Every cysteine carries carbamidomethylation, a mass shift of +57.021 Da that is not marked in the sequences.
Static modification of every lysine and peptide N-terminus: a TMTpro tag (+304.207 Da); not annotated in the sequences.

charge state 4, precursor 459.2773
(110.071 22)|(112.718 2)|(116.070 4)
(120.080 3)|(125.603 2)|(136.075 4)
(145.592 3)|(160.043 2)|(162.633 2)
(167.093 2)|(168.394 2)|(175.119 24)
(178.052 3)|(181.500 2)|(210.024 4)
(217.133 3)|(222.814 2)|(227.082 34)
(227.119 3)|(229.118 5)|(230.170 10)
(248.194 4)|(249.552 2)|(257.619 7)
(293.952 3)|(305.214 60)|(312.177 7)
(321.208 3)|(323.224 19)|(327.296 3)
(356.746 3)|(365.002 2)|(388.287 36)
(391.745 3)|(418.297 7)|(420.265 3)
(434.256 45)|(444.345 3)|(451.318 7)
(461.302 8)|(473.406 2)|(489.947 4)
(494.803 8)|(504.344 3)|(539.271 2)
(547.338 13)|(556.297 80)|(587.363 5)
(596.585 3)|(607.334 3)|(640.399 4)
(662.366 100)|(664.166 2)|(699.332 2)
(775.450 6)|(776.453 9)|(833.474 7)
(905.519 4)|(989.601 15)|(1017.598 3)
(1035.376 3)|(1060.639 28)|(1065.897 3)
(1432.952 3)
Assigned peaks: 175.119 is y1; 312.177 is y2; 556.297 is y4; 494.803 is y5++; 434.256 is b1; 547.338 is b2; 662.366 is b3; 775.450 is b4; 539.271 is y4-NH3; 229.118 is int LD; 504.344 is int AK; 110.071 is imm H; 120.080 is imm F; 305.214 is cleaved tag
Possible identities:
- ELDLAKPFHR: 0.99
Modified residues: only the fixed ones | Precursor mass error: +2.3 ppm | Bonds covered: 8 of 9 | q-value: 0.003

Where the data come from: The proteins were cleaved with trypsin. The measurements were made on Orbitrap Exploris 480. Fragment peaks have been charge-reduced to 1+ wherever their charge could be determined.